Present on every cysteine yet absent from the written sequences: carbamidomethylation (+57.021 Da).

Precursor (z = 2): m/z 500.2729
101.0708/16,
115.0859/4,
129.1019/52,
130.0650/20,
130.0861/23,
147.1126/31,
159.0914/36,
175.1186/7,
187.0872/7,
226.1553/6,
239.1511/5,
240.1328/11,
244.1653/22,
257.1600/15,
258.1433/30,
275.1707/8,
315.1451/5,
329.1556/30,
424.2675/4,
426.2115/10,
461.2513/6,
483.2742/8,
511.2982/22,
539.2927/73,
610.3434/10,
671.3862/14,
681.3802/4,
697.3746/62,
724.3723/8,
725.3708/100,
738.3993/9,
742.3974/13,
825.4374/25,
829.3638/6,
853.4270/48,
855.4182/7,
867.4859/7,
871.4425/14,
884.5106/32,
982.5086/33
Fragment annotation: 101.0708 (imm Q); 129.1019 (y1-H2O); 130.0861 (y1-NH3); 147.1126 (y1); 159.0914 (imm W); 257.1600 (y2-H2O); 258.1433 (y2-NH3); 275.1707 (y2); 315.1451 (int(WQ)); 329.1556 (b3); 424.2675 (int(GRPL)); 426.2115 (b4); 461.2513 (y3); 511.2982 (a5); 539.2927 (b5); 671.3862 (y5); 697.3746 (a6); 725.3708 (b6); 825.4374 (a7); 853.4270 (b7); 867.4859 (y7-NH3); 884.5106 (y7)
Possible sequences:
* DGRPLWQK	99%
Chemical formula: C45H70N14O12
Share of listed intensity explained: 77%
Bonds covered: 6 of 7
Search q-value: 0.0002
Observed mass: 998.531 Da

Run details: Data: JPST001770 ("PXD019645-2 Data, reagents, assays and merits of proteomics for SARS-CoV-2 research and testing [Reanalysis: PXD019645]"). The digesting enzyme was trypsin. MS used: Orbitrap Fusion Lumos.